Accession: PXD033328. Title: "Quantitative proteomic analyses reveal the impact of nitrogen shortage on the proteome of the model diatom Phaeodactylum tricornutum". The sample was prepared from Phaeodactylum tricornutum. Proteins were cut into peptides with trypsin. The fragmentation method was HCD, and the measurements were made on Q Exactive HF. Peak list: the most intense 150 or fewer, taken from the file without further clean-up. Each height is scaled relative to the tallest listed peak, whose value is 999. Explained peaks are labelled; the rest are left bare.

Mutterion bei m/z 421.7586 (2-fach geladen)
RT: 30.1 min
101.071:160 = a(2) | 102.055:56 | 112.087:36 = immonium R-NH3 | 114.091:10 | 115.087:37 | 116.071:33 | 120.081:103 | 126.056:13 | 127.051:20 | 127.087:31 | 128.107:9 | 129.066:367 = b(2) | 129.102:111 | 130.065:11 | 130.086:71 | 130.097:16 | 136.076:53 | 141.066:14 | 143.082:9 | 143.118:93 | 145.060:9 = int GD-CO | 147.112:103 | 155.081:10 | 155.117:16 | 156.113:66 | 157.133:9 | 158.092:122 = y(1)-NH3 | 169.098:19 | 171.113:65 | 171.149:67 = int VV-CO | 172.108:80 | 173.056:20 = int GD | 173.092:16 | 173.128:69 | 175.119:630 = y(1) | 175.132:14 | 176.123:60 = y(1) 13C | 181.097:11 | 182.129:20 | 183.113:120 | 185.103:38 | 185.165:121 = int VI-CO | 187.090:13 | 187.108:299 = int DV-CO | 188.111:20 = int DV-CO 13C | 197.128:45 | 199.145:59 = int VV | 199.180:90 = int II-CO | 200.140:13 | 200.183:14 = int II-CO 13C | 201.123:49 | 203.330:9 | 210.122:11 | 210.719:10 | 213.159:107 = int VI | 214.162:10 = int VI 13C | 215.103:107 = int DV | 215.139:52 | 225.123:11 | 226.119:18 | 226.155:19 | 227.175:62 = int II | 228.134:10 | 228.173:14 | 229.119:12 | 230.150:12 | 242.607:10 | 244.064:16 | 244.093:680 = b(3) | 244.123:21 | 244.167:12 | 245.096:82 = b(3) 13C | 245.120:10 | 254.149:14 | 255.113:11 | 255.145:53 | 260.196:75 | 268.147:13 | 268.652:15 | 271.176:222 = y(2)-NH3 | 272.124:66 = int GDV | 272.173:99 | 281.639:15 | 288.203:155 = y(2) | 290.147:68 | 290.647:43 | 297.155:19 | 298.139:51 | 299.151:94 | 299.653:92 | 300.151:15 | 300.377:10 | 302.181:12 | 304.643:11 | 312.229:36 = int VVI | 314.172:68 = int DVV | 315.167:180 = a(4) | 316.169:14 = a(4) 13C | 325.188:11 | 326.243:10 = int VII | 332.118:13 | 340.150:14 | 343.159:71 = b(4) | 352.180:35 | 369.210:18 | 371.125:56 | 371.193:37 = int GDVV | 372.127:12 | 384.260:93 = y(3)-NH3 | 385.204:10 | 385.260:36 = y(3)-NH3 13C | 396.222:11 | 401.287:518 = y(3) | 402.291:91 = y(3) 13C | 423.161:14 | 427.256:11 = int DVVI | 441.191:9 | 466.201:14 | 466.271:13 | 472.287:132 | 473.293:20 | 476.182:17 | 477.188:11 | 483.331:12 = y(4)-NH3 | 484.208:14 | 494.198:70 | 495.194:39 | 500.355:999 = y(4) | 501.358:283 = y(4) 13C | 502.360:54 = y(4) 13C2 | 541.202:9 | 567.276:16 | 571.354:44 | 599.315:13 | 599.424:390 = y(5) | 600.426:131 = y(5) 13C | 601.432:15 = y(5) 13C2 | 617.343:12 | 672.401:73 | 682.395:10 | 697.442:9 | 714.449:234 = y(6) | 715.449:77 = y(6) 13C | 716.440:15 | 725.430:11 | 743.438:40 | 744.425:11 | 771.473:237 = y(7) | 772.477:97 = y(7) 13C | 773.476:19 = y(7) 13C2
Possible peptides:
* AGDVVIIR (confidence 0.99)
Modifications: none
Monoisotopic mass: 841.5022 Da
Precursor mass error: +0.6 ppm
Bonds covered: 7 of 7
Order not shown by the fragments: none